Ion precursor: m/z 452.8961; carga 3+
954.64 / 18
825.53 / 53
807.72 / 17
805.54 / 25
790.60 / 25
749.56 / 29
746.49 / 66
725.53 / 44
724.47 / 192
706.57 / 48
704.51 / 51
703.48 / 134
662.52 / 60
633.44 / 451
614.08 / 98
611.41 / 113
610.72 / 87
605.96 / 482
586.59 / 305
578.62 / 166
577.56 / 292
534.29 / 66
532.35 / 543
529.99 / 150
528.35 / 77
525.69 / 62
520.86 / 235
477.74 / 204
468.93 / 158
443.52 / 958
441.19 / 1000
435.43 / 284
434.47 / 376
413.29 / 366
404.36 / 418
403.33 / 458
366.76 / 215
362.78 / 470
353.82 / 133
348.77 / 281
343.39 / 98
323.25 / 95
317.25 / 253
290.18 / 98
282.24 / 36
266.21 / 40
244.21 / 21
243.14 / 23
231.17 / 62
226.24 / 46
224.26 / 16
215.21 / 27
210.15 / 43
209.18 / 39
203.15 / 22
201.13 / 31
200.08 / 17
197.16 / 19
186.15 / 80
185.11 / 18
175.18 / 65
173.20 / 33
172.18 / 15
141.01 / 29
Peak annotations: y1+ (175.18) | y2+ (290.18) | y3+ (403.33) | y4+ (532.35) | y5+ (633.44) | y5++ (317.25) | y6+ (746.49) | b2+ (266.21) | b5+ (611.41) | b6+ (724.47) | b6++ (362.78) | b7+ (825.53) | b7++ (413.29) | b8+ (954.64) | b8++ (477.74) | b9++ (534.29) | b6-H2O++ (353.82) | b8-H2O++ (468.93) | b6+ isotope (725.53)
Peptide matches:
1. KHESELTELDR [99%]
Modified residues: none | Molecular formula: C56H93N17O22 | Theoretical neutral mass: 1355.6681 Da | Precursor mass error: -1.2 ppm | Matched intensity: 36% | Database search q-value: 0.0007 | Protein: phosphoenolpyruvate--glycerone phosphotransferase (NWMN_0620, A0A0H3K7C9) | Protein positions: 19-29 | Organism: Staphylococcus aureus

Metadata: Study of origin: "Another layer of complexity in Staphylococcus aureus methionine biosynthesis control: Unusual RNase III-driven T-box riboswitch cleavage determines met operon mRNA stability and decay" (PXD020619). The sample analysed here came from Staphylococcus aureus subsp. aureus str. Newman. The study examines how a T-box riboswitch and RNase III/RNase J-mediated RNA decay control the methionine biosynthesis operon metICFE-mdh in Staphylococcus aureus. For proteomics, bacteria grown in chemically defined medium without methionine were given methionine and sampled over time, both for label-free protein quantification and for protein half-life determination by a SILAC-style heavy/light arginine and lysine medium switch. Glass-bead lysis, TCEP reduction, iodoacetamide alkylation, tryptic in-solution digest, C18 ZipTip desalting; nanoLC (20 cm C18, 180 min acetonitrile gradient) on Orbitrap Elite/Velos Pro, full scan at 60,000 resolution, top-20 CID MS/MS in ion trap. Sample conditions: strain: Newman; material: cells; medium: chemically defined medium without methionine; treatment: methionine addition after methionine deprivation; dose: 10 mM methionine. Enzymatic digestion was performed using trypsin. Fragment masses are of low resolution, good to about 0.5 m/z.